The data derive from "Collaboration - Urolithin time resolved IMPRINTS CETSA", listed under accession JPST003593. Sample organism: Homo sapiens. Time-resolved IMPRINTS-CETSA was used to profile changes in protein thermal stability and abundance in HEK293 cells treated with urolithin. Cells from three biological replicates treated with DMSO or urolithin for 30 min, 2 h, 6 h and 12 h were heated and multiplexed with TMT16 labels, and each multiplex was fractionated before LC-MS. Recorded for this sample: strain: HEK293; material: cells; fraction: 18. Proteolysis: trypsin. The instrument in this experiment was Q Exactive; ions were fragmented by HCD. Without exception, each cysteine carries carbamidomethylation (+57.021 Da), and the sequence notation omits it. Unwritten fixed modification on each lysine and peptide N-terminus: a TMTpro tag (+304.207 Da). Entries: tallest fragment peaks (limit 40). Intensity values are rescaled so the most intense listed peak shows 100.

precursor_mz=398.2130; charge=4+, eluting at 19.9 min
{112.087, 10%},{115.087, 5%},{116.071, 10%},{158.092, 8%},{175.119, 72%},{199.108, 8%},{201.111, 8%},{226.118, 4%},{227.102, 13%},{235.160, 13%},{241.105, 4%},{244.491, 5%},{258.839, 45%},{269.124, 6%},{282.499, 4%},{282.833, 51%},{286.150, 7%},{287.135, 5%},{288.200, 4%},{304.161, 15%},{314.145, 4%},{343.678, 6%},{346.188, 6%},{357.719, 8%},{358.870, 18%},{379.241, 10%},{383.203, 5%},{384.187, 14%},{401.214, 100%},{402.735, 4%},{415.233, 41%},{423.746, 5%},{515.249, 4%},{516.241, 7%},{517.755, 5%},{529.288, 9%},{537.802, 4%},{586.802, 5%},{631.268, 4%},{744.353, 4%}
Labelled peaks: 112.09 = imm. R-NH3, 158.09 = y1-NH3, 175.12 = y1, 199.11 = int(PE-CO), 201.11 = y3(2+), 227.10 = int(PE), 244.49 = b3(3+), 282.83 = b4(3+), 286.15 = y2-H2O, 287.14 = y2-NH3, 304.16 = y2, 357.72 = b3-NH3(2+), 358.87 = b6(3+), 383.20 = y3-H2O, 384.19 = y3-NH3, 401.21 = y3, 415.23 = b4-NH3(2+), 423.75 = b4(2+), 516.24 = y4, 529.29 = b6-NH3(2+), 537.80 = b6(2+), 586.80 = b7-NH3(2+), 631.27 = y5, 744.35 = y6
Putative peptide: RRNDLDDPER
Confidence: 99%
Other candidates: none
Modified residues: only the fixed ones; Error: -0.8 ppm; Backbone bonds with an ion: 7 of 9; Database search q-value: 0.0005; Protein match: Splicing factor 3B subunit 3 (SF3B3, Q15393); Protein positions: 274-283; Organism: Homo sapiens; Observed mass: 1588.823 Da; Residues whose order the peaks leave open: R1-N3